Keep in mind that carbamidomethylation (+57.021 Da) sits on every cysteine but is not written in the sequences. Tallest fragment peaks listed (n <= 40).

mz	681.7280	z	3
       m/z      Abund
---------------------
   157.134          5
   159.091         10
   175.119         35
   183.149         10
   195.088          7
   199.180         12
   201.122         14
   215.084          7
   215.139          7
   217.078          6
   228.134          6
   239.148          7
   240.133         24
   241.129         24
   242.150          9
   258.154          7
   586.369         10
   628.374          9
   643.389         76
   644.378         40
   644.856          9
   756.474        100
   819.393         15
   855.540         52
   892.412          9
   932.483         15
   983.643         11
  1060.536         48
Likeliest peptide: TRPFSETLQKVLGGLIQR (99%)
Mods: none
Elemental formula: C91H155N27O26
Cleavages seen: 9 of 17
Order not shown by the fragments: T1-R2, P3-T7, G14-Q17
Assigned peaks:
175.119 y1
586.369 y5
643.389 y6
756.474 y7
855.540 y8
983.643 y9
258.154 b2
819.393 b7
932.483 b8
1060.536 b9
241.129 b2-NH3
215.139 internal TL
228.134 internal LGG
242.150 internal LQ

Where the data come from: Digestion: trypsin. The data come from Q Exactive.